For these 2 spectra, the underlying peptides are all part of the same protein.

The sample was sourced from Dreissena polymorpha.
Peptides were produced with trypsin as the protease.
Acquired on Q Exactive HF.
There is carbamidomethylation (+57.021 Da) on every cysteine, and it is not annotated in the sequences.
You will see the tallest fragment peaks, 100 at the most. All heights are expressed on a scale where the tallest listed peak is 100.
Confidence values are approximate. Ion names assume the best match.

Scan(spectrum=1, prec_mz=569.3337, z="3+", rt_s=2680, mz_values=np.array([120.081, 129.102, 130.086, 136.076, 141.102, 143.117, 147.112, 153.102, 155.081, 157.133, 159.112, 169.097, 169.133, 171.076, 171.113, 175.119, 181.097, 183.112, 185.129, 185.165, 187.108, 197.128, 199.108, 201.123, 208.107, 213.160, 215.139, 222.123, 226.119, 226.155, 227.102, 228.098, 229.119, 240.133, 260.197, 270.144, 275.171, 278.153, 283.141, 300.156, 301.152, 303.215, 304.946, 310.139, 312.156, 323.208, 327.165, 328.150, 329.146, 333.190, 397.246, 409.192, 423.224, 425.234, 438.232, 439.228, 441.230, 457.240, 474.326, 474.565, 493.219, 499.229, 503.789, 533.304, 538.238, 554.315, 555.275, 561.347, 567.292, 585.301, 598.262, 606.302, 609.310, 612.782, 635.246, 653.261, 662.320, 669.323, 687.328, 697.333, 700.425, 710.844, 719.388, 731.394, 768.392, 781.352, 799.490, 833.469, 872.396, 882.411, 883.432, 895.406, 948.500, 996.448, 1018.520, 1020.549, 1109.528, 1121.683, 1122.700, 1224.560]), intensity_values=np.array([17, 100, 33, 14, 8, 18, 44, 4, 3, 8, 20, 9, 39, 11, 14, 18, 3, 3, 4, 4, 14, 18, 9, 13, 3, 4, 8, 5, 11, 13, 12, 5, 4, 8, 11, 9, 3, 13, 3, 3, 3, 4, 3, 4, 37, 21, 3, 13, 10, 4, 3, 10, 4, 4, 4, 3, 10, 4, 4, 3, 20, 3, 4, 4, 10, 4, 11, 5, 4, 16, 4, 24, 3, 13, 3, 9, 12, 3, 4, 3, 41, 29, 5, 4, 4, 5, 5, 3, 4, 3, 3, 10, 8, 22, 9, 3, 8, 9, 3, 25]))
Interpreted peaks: {"y1": 147.112, "y2": 260.197, "y4": 474.326, "y6": 700.425, "y7": 799.490, "y10": 1121.683, "y10 2+": 561.347, "b2": 228.098, "b3": 329.146, "b4": 457.240, "b5": 585.301, "b9 2+": 503.789, "y1-H2O": 129.102, "y1-NH3": 130.086, "b4-H2O": 439.228, "b5-H2O": 567.292, "a3": 301.152}
Likeliest peptide: (+42.01)-ANTKQPPKVPETLLK 0.99
Likely co-fragmented peptide: VSTPVDITNKDEMMK, 3+, precursor 569.95. Ions: b2 187.108, y2 278.153, y3 409.192, y4 538.238, y5 653.261, y6 781.352, y7 895.406, y8 996.448, y9 1109.528, y10 1224.560

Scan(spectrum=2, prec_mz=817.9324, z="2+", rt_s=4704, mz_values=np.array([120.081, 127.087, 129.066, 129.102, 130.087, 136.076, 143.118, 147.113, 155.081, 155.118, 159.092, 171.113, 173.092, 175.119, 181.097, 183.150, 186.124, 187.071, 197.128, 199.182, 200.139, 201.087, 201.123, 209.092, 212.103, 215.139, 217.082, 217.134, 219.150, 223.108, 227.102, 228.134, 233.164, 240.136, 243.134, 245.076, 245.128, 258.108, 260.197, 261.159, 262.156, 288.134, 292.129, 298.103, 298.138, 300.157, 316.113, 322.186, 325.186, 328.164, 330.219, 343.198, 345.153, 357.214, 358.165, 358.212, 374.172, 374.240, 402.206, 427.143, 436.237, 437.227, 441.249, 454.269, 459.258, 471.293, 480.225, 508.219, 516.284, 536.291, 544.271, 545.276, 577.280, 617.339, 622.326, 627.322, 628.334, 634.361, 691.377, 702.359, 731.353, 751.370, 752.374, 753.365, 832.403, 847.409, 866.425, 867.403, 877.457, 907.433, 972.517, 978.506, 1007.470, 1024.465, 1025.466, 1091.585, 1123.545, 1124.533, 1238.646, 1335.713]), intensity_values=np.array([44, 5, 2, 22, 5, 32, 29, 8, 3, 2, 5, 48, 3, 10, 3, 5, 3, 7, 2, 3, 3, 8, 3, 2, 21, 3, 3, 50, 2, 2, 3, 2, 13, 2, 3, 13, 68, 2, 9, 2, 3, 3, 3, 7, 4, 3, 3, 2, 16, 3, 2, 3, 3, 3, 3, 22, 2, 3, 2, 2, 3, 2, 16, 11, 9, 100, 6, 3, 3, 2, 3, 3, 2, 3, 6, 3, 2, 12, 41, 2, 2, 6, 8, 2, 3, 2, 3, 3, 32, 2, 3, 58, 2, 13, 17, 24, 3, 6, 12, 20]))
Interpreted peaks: {"y1": 147.113, "y2": 260.197, "y3": 374.240, "y4": 471.293, "y5": 634.361, "y6": 691.377, "y7": 877.457, "y8": 978.506, "y9": 1091.585, "y10": 1238.646, "y11": 1335.713, "b2": 171.113, "b3": 300.157, "b5": 544.271, "y1-H2O": 129.102, "y1-NH3": 130.087, "y3-NH3": 357.214, "y4-NH3": 454.269, "a2": 143.118, "a5": 516.284, "IT-H2O internal": 197.128, "NL-CO internal": 200.139, "EP-H2O internal": 209.092, "PN internal": 212.103, "IT internal": 215.139, "PF-CO internal": 217.134, "EP internal": 227.102, "NL internal": 228.134, "FI-CO internal": 233.164, "PF internal": 245.128, "FI internal": 261.159, "TW internal": 288.134, "AEP internal": 298.138, "PNL internal": 325.186, "PFI internal": 358.212, "EPF internal": 374.172, "PFIT internal": 459.258, "TWGY internal": 508.219, "PFITWG internal": 702.359, "imm. F": 120.081, "imm. Y": 136.076, "imm. W": 159.092}
Likeliest peptide: VAEPFITWGYPNLK 0.99
Likely co-fragmented peptide: EADELFAAGEYQVGTDESVFNR, 3+, precursor 816.37. Ions: y1 175.119, b2 201.087, b3 316.113, y6 751.370, y9 1024.465, y10 1123.545

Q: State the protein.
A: Large ribosomal subunit protein uL30 (DPMN_069956, A0A9D3Z553).

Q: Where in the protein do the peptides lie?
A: ANTKQPPKVPETLLK (2-16), VAEPFITWGYPNLK (131-144).

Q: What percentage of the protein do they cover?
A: 29 of 244 amino acid residues (12%).